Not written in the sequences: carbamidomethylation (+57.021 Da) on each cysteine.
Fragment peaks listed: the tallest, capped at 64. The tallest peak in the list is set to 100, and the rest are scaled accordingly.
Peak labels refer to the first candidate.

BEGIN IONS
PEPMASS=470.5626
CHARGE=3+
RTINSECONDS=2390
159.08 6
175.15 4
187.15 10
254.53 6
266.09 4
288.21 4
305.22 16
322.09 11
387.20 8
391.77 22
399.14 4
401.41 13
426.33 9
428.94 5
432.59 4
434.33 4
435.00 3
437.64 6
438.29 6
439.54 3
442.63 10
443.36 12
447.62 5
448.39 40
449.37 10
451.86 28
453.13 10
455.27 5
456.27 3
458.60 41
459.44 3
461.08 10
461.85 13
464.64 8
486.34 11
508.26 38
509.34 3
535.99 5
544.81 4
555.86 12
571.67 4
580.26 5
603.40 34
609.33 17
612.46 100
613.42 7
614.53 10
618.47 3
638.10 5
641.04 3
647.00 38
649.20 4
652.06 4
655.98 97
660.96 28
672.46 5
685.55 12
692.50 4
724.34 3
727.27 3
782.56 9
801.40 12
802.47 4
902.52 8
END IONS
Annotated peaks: 159.08 (immonium W); 175.15 (y1+); 187.15 (b2+); 305.22 (y4++ or y2-NH3+); 322.09 (y2+); 401.41 (b7++); 451.86 (b8++); 508.26 (y3+); 509.34 (y3+ isotope); 544.81 (b9++); 555.86 (y8++); 603.40 (y9-H2O++); 609.33 (y4+); 612.46 (y9++); 618.47 (b10++); 647.00 (y10-H2O++); 655.98 (y10++); 672.46 (b6+); 801.40 (b7+); 802.47 (b7+ isotope); 902.52 (b8+)
Shortlist:
1) VSLKEDETWM[Oxidation]R, probability 99%
Modifications: oxidation on M10
Elemental formula: C60H96N16O21S
Calculated mass: 1408.6657 Da
Error: +0.2 ppm
Matched intensity: 55%
Bonds covered: 8 of 10
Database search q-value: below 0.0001
Source protein: Haloacid dehalogenase-like hydrolase (NWMN_2054, A0A0H3K9Q4)
Order not fixed by the main ion series: K4-D6

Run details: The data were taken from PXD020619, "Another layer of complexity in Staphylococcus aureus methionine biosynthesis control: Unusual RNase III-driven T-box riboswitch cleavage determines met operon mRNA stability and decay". The sample is from Staphylococcus aureus subsp. aureus str. Newman. Experimental condition: strain: Newman; material: cells; medium: chemically defined medium without methionine; treatment: methionine addition after methionine deprivation; dose: 10 mM methionine; time: 60 min after methionine addition; method: Orbitrap Elite, label-free. The proteins were cleaved with trypsin. Fragmentation = CID. MS2 resolution: low (0.5 m/z tolerance).